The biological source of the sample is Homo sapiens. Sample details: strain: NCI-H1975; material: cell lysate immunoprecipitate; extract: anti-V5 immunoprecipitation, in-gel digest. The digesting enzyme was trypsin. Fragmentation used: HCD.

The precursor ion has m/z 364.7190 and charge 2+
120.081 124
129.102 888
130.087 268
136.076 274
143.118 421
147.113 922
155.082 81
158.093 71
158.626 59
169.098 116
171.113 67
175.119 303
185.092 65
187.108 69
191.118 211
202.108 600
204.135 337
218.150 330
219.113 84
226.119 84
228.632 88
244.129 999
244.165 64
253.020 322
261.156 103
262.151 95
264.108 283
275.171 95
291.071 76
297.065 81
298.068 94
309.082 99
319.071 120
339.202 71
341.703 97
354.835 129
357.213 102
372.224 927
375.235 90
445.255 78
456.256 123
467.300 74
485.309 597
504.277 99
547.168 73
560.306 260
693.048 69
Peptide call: KDLGAPK (0.75); else DKLGAPK (0.10)
Precursor neutral mass: 727.423 Da
Ions assigned, assuming the first:
- 244.129: b2
- 372.224: y4
- 147.113: y1
- 129.102: y1-H2O
- 485.309: y5
- 130.087: y1-NH3
- 357.213: b3
- 226.119: b2-H2O
- 339.202: b3-H2O
- 244.165: y2